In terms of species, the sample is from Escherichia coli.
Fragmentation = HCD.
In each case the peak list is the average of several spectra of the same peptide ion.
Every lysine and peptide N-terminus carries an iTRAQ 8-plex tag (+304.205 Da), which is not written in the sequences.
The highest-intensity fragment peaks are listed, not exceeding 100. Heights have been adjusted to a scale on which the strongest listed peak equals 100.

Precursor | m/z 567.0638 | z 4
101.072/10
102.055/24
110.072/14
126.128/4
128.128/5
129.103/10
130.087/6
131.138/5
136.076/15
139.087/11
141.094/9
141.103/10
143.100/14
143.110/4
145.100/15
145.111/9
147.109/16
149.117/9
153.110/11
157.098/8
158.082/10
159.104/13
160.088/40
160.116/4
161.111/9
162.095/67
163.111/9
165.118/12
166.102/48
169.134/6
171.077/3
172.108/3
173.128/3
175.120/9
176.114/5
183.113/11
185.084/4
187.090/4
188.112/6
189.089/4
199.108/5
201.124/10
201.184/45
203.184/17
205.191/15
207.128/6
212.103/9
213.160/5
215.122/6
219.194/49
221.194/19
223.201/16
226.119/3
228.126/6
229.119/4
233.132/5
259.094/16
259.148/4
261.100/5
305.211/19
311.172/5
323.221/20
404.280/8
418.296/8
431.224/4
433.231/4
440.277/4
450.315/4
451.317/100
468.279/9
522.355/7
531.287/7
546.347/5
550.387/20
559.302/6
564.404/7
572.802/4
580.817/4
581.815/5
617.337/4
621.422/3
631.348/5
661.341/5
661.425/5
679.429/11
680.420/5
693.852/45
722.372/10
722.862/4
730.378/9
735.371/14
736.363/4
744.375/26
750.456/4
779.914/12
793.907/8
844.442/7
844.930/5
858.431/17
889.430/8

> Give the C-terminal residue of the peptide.
Lysine, written K.

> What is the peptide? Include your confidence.
1. Q[Gln->pyro-Glu]DVPSFRPGDTVEVK, firm

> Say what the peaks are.
451.317 y1 | 550.387 y2 | 679.429 y3 | 440.277 y5^2 | 617.337 y14^3 | 559.302 b7^2 | 693.852 b10^2 | 744.375 b11^2 | 793.907 b12^2 | 858.431 b13^2 | 661.425 y3-18 | 735.371 b11-18^2 | 431.224 internal VPSF | 102.055 imm(E) | 305.211 cleaved tag | 680.420 y3+i

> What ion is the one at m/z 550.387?
m/z 550.387 is due to y2, that is, the last 2 residues (VK), charge 1+.

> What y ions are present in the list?
y1, y2, y3, y5 and y14.

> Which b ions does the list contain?
b7, b10, b11, b12 and b13.

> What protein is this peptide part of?
Large ribosomal subunit protein bL19 (rplS, P0A7K6), residues 15 to 29.